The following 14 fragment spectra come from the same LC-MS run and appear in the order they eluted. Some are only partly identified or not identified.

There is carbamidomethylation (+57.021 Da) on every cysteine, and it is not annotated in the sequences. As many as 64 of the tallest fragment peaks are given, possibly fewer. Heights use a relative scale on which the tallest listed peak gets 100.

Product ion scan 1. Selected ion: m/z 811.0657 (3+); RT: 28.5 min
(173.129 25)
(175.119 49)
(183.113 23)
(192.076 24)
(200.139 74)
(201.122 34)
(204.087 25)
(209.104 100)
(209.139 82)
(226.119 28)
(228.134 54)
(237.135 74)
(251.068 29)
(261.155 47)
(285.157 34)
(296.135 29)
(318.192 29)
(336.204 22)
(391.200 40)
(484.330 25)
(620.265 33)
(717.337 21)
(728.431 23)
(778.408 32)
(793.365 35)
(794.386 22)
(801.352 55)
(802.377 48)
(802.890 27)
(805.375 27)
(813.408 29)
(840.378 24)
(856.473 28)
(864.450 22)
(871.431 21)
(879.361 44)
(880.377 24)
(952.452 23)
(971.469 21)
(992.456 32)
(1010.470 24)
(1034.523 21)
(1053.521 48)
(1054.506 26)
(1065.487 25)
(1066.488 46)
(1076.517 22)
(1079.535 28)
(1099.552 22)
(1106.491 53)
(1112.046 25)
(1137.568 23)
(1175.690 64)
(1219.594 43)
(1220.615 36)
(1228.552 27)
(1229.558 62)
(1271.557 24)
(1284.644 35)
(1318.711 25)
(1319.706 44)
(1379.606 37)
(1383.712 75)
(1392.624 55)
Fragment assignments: 261.155 = y2+, 209.104 = b2+, 296.135 = b3+, 840.378 = b8+, 1076.517 = b20-H2O++
Putative peptide: AHSLQSTDYGHDLNSAM(+15.99)VLLNK picked at isotope +1
Reliability: 0.30
Next best: nothing close

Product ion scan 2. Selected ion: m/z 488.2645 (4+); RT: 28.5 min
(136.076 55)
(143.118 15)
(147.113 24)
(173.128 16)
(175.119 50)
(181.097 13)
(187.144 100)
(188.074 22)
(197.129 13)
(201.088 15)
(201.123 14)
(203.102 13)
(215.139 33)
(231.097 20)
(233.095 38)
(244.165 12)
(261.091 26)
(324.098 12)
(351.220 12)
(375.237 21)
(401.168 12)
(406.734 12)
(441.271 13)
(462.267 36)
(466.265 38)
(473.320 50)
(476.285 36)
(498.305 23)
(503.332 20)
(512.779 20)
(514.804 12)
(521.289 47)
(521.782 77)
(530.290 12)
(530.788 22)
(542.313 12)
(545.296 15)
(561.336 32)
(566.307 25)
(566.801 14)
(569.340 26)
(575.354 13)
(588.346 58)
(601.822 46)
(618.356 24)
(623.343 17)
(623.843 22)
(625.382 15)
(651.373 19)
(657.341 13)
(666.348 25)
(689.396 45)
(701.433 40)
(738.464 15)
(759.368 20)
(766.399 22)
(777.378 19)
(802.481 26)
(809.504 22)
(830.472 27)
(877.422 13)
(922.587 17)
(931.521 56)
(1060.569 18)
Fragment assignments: 175.119 = y1+, 473.320 = y4+, 588.346 = y5+, 701.433 = y6+, 351.220 = y6++, 830.472 = y7+, 931.521 = y8+, 466.265 = y8++, 530.290 = y9++, 545.296 = b5+, 777.378 = b7+, 406.734 = y7-H2O++, 521.289 = y9-H2O++, 521.782 = y9-NH3++, 759.368 = b7-H2O+, 530.788 = y9++ 13C
Putative peptide: LKSDTMTLQTEIDGLKR picked at isotope +1
Reliability: 0.95
Next best: nothing close

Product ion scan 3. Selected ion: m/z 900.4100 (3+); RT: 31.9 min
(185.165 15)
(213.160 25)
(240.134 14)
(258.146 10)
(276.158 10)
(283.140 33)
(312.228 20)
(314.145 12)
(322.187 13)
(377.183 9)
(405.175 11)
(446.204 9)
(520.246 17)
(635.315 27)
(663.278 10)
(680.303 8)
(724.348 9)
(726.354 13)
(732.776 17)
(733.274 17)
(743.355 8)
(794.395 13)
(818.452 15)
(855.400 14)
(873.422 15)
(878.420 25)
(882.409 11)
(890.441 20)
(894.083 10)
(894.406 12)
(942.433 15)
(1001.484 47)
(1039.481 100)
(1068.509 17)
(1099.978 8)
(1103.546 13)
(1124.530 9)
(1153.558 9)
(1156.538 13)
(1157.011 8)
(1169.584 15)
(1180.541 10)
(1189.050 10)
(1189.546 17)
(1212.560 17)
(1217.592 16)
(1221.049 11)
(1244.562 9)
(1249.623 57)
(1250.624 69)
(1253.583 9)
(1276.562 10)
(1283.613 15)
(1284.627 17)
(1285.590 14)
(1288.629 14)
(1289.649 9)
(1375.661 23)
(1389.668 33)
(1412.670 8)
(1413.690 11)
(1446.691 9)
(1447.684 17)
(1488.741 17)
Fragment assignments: 276.158 = y2+, 663.278 = y5+, 1099.978 = y17++, 1156.538 = y18++, 1221.049 = y19++, 258.146 = y2-H2O+, 1124.530 = y18-CH4SO++, 1189.050 = y19-CH4SO++, 1276.562 = y20-NH3++, 240.134 = b2-NH3+, 878.420 = b14-NH3++, 894.083 = precursor-NH3+++, 1189.546 = y19-CH4SO++ 13C
Putative peptide: KQELEELLNDQM(+15.99)ERFDEEEEK picked at isotope +2
Reliability: 0.55
Next best: KQ(+0.98)ELEELLNDQM(+15.99)ERFDEEEEK picked at isotope +1 (0.10); KQELEELLN(+0.98)DQM(+15.99)ERFDEEEEK picked at isotope +1 (0.05)
The 1 Da shift has two readings: isotope or deamidation.

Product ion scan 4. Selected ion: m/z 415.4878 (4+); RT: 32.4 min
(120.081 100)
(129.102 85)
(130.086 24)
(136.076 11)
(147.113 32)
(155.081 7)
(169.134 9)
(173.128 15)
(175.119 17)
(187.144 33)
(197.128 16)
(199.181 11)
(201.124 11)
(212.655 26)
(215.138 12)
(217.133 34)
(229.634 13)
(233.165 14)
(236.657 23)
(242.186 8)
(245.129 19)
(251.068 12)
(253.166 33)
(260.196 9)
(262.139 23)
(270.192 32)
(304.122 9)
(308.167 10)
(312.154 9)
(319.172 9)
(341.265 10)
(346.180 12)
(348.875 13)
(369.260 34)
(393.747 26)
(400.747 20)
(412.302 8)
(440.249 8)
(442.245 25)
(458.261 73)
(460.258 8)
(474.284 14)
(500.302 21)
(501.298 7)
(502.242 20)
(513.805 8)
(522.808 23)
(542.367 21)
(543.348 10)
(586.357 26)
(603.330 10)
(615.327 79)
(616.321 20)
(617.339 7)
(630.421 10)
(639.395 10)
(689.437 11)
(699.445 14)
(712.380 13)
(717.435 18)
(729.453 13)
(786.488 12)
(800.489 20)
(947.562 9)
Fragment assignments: 147.113 = y1+, 262.139 = y2+, 458.261 = y4+, 229.634 = y4++, 586.357 = y5+, 699.445 = y6+, 800.489 = y7+, 400.747 = y7++, 947.562 = y8+, 474.284 = y8++, 522.808 = y9++, 348.875 = y9+++, 270.192 = b2+, 369.260 = b3+, 500.302 = b4+, 615.327 = b5+, 308.167 = b5++, 712.380 = b6+, 129.102 = y1-H2O+, 130.086 = y1-NH3+, 440.249 = y4-H2O+, 513.805 = y9-H2O++, 253.166 = b2-NH3+, 341.265 = a3+, 169.134 = internal-PV-CO, 187.144 = internal-TL-CO, 197.128 = internal-PV, 215.138 = internal-TL, 217.133 = internal-PF-CO, 242.186 = internal-LK, 245.129 = internal-PF, 312.154 = internal-PVD, 502.242 = internal-RVMD, 120.081 = imm. F
Putative peptide: IRVMDPFTLKPVDK
Reliability: 0.99
Next best: nothing close

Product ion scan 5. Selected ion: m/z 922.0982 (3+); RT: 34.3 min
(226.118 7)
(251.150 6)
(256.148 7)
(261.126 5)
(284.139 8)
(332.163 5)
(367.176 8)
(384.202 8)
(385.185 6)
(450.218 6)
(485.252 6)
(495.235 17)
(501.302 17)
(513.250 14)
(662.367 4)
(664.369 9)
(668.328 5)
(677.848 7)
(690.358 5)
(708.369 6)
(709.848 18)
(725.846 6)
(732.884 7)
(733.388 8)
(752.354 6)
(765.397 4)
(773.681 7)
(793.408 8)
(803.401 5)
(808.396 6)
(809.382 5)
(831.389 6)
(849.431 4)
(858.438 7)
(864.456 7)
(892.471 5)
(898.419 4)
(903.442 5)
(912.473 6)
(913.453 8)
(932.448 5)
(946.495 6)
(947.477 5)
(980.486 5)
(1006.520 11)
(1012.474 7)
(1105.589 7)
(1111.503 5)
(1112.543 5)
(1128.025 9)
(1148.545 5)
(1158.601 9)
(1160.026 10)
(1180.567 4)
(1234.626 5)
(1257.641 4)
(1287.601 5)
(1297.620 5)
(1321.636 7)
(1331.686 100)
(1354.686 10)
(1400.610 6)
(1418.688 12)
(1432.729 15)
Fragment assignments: 690.358 = y5+, 1111.503 = y18++, 1160.026 = y19++, 261.126 = b2+, 332.163 = b3+, 1128.025 = y19-CH4SO++
Putative peptide: YPALPPM(+15.99)DAEETEELEELREETR picked at isotope +1
Reliability: 0.55
Next best: nothing close

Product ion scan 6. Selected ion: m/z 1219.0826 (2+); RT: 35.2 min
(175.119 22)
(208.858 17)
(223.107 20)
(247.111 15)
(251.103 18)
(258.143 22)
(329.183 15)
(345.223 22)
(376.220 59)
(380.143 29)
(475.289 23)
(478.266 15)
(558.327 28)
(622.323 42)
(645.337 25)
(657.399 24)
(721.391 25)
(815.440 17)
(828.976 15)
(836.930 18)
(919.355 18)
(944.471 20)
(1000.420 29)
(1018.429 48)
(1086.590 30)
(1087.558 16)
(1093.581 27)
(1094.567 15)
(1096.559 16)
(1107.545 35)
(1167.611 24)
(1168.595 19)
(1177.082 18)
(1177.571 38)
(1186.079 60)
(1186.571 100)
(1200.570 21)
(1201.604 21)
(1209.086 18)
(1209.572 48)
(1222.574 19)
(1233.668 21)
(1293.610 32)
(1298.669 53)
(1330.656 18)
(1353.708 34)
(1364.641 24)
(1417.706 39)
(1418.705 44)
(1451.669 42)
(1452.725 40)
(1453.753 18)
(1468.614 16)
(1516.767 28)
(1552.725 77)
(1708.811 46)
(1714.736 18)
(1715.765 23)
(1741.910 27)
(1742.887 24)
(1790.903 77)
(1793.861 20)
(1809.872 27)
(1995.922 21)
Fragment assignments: 376.220 = y3+, 475.289 = y4+, 622.323 = y5+, 721.391 = y6+, 1096.559 = y9+, 1167.611 = y10+, 1330.656 = y11+, 1417.706 = y12+, 1516.767 = y13+, 919.355 = b9+, 1018.429 = b10+, 1468.614 = b14+, 1714.736 = b16+, 258.143 = y2-NH3+, 558.327 = y5-CH4SO+, 1353.708 = y12-CH4SO+, 1000.420 = b10-H2O+, 1995.922 = b19-CH4SO+, 1209.572 = precursor-NH3++, 329.183 = internal-VTQ, 478.266 = internal-KVSY, 1418.705 = y12+ 13C
Putative peptide: EADTDSDGKVSYAEFVVM(+15.99)VTQK picked at isotope +2
Reliability: 0.90
Next best: nothing close

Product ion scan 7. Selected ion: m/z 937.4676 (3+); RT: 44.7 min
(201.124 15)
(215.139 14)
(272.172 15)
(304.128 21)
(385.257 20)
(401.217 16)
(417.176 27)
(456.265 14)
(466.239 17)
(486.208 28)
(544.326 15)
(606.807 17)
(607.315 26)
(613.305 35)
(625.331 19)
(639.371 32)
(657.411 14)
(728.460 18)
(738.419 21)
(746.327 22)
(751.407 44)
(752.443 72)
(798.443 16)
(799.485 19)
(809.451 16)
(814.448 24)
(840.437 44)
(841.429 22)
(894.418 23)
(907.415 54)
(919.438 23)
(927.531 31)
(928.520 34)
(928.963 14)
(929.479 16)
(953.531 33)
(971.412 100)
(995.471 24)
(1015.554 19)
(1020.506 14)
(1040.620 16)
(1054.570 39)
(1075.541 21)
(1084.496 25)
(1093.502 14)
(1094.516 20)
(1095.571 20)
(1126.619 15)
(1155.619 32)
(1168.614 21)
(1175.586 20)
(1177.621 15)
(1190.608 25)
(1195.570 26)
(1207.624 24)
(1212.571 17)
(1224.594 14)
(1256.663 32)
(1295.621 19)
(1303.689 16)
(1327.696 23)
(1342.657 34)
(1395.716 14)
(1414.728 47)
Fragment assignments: 971.412 = y8+, 486.208 = y8++, 1084.496 = y9+, 752.443 = b7+, 1168.614 = b11+, 907.415 = y8-CH4SO+
Putative peptide: VLHAAFIPFGDITDVQIPM(+15.99)DYSSQK picked at isotope +2
Reliability: 0.85
Next best: nothing close

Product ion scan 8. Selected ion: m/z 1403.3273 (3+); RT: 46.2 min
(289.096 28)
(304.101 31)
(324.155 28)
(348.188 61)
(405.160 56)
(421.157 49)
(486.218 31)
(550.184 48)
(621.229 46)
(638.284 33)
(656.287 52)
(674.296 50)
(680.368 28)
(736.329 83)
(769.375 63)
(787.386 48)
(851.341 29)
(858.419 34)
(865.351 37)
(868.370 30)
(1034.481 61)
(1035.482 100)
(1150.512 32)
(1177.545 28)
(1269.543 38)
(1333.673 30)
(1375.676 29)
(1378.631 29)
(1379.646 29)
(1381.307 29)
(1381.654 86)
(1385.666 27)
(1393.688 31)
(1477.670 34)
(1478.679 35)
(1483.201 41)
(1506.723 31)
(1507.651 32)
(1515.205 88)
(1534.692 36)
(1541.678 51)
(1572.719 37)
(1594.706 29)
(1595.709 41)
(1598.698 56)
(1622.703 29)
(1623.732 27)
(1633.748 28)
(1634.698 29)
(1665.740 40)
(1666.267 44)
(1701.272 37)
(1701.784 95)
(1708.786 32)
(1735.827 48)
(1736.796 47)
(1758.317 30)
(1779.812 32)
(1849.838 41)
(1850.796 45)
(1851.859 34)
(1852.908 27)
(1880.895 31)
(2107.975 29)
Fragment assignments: 348.188 = y3+, 736.329 = y6+, 851.341 = y7+, 1035.482 = y9+, 1150.512 = y10+, 1541.678 = y13+, 1598.698 = y14+, 868.370 = y15++, 1515.205 = y27++, 1572.719 = y28++, 1701.272 = y31++, 1851.859 = y34++, 1177.545 = b12+, 1735.827 = b17+, 1483.201 = y27-CH4SO++, 1506.723 = y27-NH3++, 486.218 = b5-H2O+, 674.296 = b7-H2O+, 787.386 = b8-H2O+, 858.419 = b9-H2O+, 1701.784 = y31++ 13C
Putative peptide: ATETTSTIASVDPAKFDVIFYVGGHGPM(+15.99)FDLADCEVSNK picked at isotope +2
Reliability: 0.80
Next best: ATETTSTIASVDPAKFDVIFYVGGHGP(+15.99)MFDLADCEVSNK picked at isotope +2 (0.05)
Localization is not certain.

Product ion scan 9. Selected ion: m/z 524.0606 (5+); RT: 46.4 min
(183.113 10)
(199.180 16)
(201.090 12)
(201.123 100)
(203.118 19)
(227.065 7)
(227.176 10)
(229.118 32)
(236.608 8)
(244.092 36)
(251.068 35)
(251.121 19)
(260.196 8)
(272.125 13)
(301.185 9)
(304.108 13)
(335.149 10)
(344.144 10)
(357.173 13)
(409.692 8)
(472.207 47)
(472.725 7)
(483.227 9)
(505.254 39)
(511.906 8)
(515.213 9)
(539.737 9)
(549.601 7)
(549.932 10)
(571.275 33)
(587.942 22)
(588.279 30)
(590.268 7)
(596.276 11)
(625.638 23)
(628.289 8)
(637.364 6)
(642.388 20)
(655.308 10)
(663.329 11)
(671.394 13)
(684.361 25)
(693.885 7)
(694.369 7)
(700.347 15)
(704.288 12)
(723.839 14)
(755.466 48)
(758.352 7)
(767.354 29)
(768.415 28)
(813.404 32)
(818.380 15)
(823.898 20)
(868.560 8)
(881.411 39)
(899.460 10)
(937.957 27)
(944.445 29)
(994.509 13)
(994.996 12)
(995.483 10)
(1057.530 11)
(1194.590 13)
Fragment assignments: 335.149 = y2+, 472.207 = y3+, 236.608 = y3++, 571.275 = y4+, 684.361 = y5+, 813.404 = y6+, 944.445 = y7+, 472.725 = y7++, 1057.530 = y8+, 1194.590 = y9+, 655.308 = y10++, 723.839 = y11++, 767.354 = y12++, 511.906 = y12+++, 823.898 = y13++, 549.601 = y13+++, 881.411 = y14++, 587.942 = y14+++, 937.957 = y15++, 625.638 = y15+++, 663.329 = y16+++, 272.125 = b3+, 628.289 = b6+, 758.352 = y12-H2O++, 183.113 = internal-LS-H2O, 199.180 = internal-LL-CO, 201.123 = internal-LS, 227.176 = internal-LL, 229.118 = internal-DL, 244.092 = internal-DQ, 344.144 = internal-DLD, 549.932 = y13+++ 13C, 588.279 = y14+++ 13C
Putative peptide: GVDLDQLLDLSHDHLMELVHCR picked at isotope +1
Reliability: 0.99
Next best: nothing close

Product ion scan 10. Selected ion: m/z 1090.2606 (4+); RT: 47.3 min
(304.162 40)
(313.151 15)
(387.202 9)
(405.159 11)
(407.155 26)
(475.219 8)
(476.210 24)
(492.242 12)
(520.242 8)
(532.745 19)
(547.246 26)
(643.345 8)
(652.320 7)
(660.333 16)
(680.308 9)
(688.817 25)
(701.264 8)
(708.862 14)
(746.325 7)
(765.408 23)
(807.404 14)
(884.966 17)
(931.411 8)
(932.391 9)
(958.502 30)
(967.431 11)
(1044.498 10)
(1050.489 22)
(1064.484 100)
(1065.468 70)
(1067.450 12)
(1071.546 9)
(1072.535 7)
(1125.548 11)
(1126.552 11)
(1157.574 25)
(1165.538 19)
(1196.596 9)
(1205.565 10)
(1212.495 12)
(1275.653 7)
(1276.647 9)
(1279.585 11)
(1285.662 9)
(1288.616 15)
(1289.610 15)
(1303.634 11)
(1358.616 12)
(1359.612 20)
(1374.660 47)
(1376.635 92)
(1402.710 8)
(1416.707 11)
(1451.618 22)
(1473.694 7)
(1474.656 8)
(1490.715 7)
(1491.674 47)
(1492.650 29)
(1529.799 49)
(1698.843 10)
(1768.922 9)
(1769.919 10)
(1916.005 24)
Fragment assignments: 304.162 = y2+, 476.210 = y4+, 547.246 = y5+, 660.333 = y6+, 807.404 = y7+, 967.431 = y8+, 1064.484 = y9+, 532.745 = y9++, 1165.538 = y10+, 1279.585 = y11+, 1376.635 = y12+, 688.817 = y12++, 1491.674 = y13+, 746.325 = y13++, 1303.634 = b12+, 652.320 = b12++, 1416.707 = b13+, 708.862 = b13++, 1529.799 = b14+, 765.408 = b14++, 1768.922 = b17+, 884.966 = b17++, 1916.005 = b18+, 958.502 = b18++, 1071.546 = b20++, 1490.715 = b27++, 475.219 = y8-H2O++, 1358.616 = y12-H2O+, 1359.612 = y12-NH3+, 680.308 = y12-NH3++, 1474.656 = y13-NH3+, 1212.495 = y21-NH3++, 1374.660 = b25-H2O++, 313.151 = internal-PNT, 387.202 = internal-PAAF, 405.159 = internal-PCF, 1769.919 = b17+ 13C
Putative peptide: IMKPPHGCPLGDLLPAAFPETFCESVDPNTPCFLAGDER picked at isotope +2
Reliability: 0.90
Next best: nothing close

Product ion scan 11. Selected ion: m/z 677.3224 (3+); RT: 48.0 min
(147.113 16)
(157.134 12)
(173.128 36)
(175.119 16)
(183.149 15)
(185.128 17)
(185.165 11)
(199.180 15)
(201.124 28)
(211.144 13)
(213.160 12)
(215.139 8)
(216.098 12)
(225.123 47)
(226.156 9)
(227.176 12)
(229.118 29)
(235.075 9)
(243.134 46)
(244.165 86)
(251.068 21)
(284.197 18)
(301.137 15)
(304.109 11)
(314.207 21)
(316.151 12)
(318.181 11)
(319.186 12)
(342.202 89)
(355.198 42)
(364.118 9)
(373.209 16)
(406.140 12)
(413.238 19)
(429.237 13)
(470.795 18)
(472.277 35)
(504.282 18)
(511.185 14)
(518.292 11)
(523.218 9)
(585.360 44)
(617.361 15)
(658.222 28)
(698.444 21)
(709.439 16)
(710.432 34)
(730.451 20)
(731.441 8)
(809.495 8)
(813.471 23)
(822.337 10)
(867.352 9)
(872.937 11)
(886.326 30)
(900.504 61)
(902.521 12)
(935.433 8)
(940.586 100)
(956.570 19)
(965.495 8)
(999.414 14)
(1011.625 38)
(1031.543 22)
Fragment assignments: 147.113 = y1+, 244.165 = y2+, 373.209 = y3+, 472.277 = y4+, 585.360 = y5+, 698.444 = y6+, 813.471 = y7+, 900.504 = y8+, 1031.543 = y9+, 235.075 = b2+, 364.118 = b3+, 658.222 = b5+, 886.326 = b7+, 999.414 = b8+, 226.156 = y2-H2O+, 355.198 = y3-H2O+, 822.337 = b7-CH4SO+, 316.151 = internal-SDI, 342.202 = internal-IDL, 429.237 = internal-SDII
Putative peptide: SM(+15.99)EYMIDLMSDIIVEPK
Reliability: 0.85
Next best: SMEYM(+15.99)IDLMSDIIVEPK (0.10)
Localization is not certain.

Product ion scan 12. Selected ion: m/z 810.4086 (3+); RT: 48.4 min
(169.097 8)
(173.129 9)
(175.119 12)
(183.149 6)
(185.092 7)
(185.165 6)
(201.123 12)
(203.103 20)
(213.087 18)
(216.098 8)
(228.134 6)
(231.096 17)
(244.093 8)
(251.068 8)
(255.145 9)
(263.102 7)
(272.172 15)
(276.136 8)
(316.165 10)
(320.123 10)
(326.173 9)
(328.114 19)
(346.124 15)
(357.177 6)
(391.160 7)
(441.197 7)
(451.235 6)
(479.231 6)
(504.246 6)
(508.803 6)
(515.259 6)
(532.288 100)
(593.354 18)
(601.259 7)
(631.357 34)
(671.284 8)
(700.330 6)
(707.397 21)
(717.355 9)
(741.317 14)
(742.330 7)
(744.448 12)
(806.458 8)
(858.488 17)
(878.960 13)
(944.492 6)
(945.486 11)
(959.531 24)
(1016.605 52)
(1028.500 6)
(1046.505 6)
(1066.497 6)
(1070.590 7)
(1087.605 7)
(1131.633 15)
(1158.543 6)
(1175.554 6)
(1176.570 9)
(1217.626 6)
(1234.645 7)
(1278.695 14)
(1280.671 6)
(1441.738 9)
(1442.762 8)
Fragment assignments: 175.119 = y1+, 593.354 = y5+, 707.397 = y6+, 806.458 = y7+, 1016.605 = y9+, 508.803 = y9++, 1131.633 = y10+, 1278.695 = y11+, 1441.738 = y12+, 878.960 = y15++, 231.096 = b2+, 346.124 = b3+, 671.284 = b6+, 213.087 = b2-H2O+, 328.114 = b3-H2O+, 203.103 = a2+, 316.165 = internal-PAF, 326.173 = internal-PDL, 441.197 = internal-DPDL, 479.231 = internal-PAFY
Putative peptide: TEDPDLPAFYFDPLVNPIAHR picked at isotope +2
Reliability: 0.99
Next best: nothing close

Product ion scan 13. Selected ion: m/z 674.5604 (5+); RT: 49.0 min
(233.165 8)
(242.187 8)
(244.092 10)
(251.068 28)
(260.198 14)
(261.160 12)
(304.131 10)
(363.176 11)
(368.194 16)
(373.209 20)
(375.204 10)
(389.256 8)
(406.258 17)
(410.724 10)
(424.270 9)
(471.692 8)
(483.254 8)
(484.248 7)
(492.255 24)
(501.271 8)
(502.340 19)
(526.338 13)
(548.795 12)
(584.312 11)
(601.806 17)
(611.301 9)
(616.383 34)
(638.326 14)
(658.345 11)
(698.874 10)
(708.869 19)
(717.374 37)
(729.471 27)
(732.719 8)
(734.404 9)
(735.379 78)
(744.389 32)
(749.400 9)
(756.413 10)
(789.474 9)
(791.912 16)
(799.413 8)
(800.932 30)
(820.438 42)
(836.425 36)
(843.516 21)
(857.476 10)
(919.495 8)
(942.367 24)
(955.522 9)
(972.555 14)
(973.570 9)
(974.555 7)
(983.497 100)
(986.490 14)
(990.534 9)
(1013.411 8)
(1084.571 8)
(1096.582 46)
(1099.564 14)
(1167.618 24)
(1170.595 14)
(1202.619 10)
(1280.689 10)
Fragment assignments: 373.209 = y3+, 501.271 = y4+, 638.326 = y5+, 735.379 = y6+, 368.194 = y6++, 836.425 = y7+, 983.497 = y8+, 492.255 = y8++, 1096.582 = y9+, 548.795 = y9++, 1167.618 = y10+, 584.312 = y10++, 242.187 = b2+, 389.256 = b3+, 502.340 = b4+, 616.383 = b6+, 729.471 = b7+, 843.516 = b8+, 972.555 = b9+, 483.254 = y4-H2O+, 717.374 = y6-H2O+, 955.522 = b9-NH3+, 1084.571 = b10-NH3+, 233.165 = internal-LF-CO, 244.092 = internal-NE, 261.160 = internal-LF, 363.176 = internal-PHQ, 375.204 = internal-FIGG
Putative peptide: KLFIGGLNEEASEEDIKNVLAIFTPHQPEK picked at isotope +2
Reliability: 0.85
Next best: KLFIGGLNEEASEEDIKN(+0.98)VLAIFTPHQPEK picked at isotope +1 (0.15)
The 1 Da shift has two readings: isotope or deamidation.

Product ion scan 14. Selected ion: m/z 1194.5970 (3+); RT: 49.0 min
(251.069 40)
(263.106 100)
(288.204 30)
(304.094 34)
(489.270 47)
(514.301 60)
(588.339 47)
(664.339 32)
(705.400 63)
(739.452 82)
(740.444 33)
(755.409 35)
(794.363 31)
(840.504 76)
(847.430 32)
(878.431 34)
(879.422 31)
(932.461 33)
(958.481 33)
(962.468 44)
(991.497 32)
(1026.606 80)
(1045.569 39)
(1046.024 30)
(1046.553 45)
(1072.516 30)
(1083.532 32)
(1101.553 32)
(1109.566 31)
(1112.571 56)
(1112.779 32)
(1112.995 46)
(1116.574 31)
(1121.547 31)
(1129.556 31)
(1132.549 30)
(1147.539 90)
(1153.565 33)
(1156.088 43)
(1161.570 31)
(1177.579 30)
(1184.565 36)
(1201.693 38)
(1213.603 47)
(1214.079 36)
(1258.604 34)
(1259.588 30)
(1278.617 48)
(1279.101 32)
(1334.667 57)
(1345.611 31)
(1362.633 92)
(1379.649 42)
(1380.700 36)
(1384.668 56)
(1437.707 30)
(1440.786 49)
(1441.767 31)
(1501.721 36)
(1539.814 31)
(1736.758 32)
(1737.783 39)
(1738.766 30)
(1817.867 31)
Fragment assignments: 288.204 = y2+, 514.301 = y4+, 739.452 = y6+, 840.504 = y7+, 1026.606 = y9+, 1046.024 = y19++, 1156.088 = y21++, 1213.603 = y22++, 1334.667 = y24++, 1153.565 = b10+, 794.363 = b7-H2O+
Putative peptide: VSLDYSFVLEDGYGYESDVSDLVSVTPKPELR picked at isotope +3
Reliability: 0.90
Next best: nothing close

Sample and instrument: The sample was sourced from Pocillopora acuta. The study asks which coral proteins change at the onset of metamorphosis, from swimming planula to the metamorphosis-committed settler (stage 4). Pools of larvae from distinct brooding Pocillopora acuta parent colonies were sampled at both stages to consider maternal carry-over effects. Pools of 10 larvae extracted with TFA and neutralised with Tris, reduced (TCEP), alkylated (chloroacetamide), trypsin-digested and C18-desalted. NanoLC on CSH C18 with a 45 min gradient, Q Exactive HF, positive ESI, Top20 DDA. Conditions of this sample: material: whole larvae (pool of 10); time: planula larva. Digestion protease: trypsin. Fragmentation was carried out by HCD, with Q Exactive HF as the instrument.